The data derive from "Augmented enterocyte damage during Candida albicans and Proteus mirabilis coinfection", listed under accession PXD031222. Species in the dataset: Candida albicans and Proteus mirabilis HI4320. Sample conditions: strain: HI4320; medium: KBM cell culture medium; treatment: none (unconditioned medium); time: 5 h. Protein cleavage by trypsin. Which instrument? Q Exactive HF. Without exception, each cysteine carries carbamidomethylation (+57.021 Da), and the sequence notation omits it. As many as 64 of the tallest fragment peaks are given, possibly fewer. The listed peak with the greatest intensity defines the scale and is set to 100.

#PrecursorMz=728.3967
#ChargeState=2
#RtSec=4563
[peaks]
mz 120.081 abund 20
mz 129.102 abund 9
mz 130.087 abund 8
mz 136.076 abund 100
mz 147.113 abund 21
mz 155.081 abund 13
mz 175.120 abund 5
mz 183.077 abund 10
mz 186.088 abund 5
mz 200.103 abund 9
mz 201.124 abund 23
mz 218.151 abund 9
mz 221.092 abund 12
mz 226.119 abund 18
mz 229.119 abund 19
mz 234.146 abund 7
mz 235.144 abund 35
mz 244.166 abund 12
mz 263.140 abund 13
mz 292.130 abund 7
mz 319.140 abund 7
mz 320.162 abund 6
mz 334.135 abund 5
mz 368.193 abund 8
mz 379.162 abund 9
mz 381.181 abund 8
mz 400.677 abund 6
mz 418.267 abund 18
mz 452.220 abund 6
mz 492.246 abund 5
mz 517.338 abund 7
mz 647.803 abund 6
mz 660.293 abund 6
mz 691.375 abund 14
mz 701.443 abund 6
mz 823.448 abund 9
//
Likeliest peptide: VYGQSGYAIVSIAK (very strong, 99%)
Precursor mass error: +1.3 ppm; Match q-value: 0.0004; Protein: UPF0597 protein PMI2744 (PMI2744, B4EYI9); Position in protein: 134-147; Protein's organism: Proteus mirabilis; Precursor neutral mass: 1454.779 Da; Residues whose order the peaks leave open: V1-Y2, Q4-I9, S11-I12
Annotation:
- 147.113: y1
- 218.151: y2
- 418.267: y4
- 517.338: y5
- 263.140: b2
- 320.162: b3
- 129.102: y1-18
- 130.087: y1-17
- 201.124: y2-17
- 235.144: a2
- 186.088: internal GQ
- 221.092: internal YG
- 292.130: internal GYA
- 379.162: internal SGYA
- 136.076: Y immonium